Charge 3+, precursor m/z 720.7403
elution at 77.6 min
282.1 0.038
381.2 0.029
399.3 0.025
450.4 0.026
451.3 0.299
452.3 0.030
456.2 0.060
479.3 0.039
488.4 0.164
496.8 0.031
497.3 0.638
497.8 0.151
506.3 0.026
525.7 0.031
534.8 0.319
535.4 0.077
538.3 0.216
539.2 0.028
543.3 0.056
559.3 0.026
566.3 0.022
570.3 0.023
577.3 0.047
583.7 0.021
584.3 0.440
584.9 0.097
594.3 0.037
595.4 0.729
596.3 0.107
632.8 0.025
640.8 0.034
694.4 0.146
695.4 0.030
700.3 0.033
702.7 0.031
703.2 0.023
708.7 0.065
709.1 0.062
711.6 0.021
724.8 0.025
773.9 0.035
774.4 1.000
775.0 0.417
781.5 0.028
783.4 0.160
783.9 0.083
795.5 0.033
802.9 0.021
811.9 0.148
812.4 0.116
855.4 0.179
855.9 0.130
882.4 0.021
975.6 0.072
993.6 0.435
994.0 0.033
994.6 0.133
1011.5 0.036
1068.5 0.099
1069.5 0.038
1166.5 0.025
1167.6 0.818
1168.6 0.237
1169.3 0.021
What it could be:
- (+304.21)-DIFTTEGVPTTVGSK(+304.21) (0.99)
Modified residues: a TMTpro tag on the N-terminus and a TMTpro tag on K15
Formula: C84[13C]14H160N18[15N]4O31
Calculated monoisotopic mass: 2159.1971 Da
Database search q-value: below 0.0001
Species: Streptomyces formicae
Neutral mass: 2159.199 Da
Stretches of unproven order: D1-T4
Peak assignments: 451.3 y(1) | 538.3 y(2) | 595.4 y(3) | 694.4 y(4) | 795.5 y(5) | 993.6 y(7) | 497.3 y(7)(2+) | 781.5 b(4) | 882.4 b(5) | 1011.5 b(6) | 1068.5 b(7) | 534.8 b(7)(2+) | 1167.6 b(8) | 584.3 b(8)(2+) | 632.8 b(9)(2+) | 783.4 b(12)(2+) | 811.9 b(13)(2+) | 855.4 b(14)(2+) | 577.3 y(3)-H2O | 975.6 y(7)-H2O | 488.4 y(7)-H2O(2+) | 774.4 b(12)-H2O(2+) | 452.3 y(1) isotope | 539.2 y(2) isotope | 596.3 y(3) isotope | 695.4 y(4) isotope | 1069.5 b(7) isotope | 1168.6 b(8) isotope

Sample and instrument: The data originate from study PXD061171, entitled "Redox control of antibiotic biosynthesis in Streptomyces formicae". The biological material was derived from Streptomyces formicae. Recorded for this sample: material: whole-cell biomass; medium: SFM agar; time: 5 days growth. Enzyme: trypsin. Which instrument and fragmentation? Orbitrap Eclipse and CID. Low-resolution MS/MS; allow 0.5 m/z on fragment masses.